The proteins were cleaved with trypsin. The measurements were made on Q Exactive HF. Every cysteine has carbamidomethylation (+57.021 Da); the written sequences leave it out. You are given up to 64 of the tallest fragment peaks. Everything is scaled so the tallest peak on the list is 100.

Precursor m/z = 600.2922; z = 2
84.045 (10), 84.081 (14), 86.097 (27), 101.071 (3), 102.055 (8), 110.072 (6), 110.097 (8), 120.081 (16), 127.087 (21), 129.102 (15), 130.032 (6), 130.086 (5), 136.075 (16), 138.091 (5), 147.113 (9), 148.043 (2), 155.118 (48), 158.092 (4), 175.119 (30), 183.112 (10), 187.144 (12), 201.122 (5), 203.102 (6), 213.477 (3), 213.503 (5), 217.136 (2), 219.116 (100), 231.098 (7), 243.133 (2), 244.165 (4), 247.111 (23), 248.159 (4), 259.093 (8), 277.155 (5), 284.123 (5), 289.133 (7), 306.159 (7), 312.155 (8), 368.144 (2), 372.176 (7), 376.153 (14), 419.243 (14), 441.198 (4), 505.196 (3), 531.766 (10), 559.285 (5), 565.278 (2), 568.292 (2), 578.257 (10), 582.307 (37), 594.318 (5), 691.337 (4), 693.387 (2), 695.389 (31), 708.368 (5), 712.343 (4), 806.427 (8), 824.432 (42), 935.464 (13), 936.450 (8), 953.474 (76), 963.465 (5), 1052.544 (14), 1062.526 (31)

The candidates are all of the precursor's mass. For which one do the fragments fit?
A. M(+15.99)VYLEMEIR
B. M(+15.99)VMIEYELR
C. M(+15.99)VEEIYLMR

The peptide is M(+15.99)VEEIYLMR (C).

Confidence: firm
Ion assignments: 84.045 immonium E-H2O, 86.097 immonium L/I, 102.055 immonium E, 136.075 immonium Y, 158.092 y1-NH3, 175.119 y1, 183.112 b2-CH4SO, 219.116 a2, 231.098 int(EE-CO), 243.133 int(EI), 247.111 b2, 259.093 int(EE), 277.155 int(IY), 289.133 y2-NH3, 306.159 y2, 312.155 b3-CH4SO, 372.176 int(EEI), 376.153 b3, 419.243 y3, 441.198 b4-CH4SO, 505.196 b4, 565.278 y4-NH3, 568.292 precursor-CH4SO^2, 582.307 y4, 695.389 y5, 806.427 y6-H2O, 824.432 y6, 935.464 y7-H2O, 936.450 y7-NH3, 953.474 y7, 1052.544 y8